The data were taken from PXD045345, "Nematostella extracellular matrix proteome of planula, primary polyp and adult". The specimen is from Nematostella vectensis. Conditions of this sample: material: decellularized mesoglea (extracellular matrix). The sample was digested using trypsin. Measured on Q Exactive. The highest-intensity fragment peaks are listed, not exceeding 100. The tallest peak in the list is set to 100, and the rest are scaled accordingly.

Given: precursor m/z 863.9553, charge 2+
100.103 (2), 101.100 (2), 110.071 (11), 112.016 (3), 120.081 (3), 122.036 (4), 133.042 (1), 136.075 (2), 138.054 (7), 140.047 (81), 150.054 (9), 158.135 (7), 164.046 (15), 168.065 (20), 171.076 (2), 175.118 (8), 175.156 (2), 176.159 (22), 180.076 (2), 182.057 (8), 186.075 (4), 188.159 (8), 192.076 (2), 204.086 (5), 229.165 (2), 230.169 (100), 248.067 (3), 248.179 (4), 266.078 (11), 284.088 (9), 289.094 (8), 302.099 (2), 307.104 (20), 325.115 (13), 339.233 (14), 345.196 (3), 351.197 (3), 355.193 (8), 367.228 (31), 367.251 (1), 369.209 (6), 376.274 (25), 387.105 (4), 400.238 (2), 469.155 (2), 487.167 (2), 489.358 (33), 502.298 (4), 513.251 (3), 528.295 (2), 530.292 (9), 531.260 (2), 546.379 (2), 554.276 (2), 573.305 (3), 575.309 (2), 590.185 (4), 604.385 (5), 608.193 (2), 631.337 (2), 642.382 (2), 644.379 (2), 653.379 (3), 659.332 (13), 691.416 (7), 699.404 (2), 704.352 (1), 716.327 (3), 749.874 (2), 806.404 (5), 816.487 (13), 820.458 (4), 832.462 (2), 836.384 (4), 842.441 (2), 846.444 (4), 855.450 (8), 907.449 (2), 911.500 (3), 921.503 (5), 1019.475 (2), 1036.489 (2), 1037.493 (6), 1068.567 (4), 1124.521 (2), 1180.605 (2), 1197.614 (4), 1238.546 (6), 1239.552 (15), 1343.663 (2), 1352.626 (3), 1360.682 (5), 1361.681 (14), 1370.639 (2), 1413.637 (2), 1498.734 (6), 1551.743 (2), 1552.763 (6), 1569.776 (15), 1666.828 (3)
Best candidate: (tmt)-HYEFTESDLK(tmt)
Confidence: very high, 99%
Chemical formula: C73[13C]8H121N15[15N]2O24
Calculated mass: 1725.8979 Da
Bonds covered: 9 of 9
Organism: Nematostella vectensis
Measured neutral mass: 1725.896 Da
Stretches of unproven order: none
Fragment annotation:
376.27  y1
489.36  y2
604.39  y3
691.42  y4
820.46  y5
921.50  y6
1068.57  y7
1197.61  y8
1360.68  y9
367.23  b1
530.29  b2
659.33  b3
806.40  b4
907.45  b5
1036.49  b6
1238.55  b8
1343.66  y9-NH3
339.23  a1
502.30  a2
631.34  a3
110.07  H immonium
120.08  F immonium
136.08  Y immonium
230.17  tag ion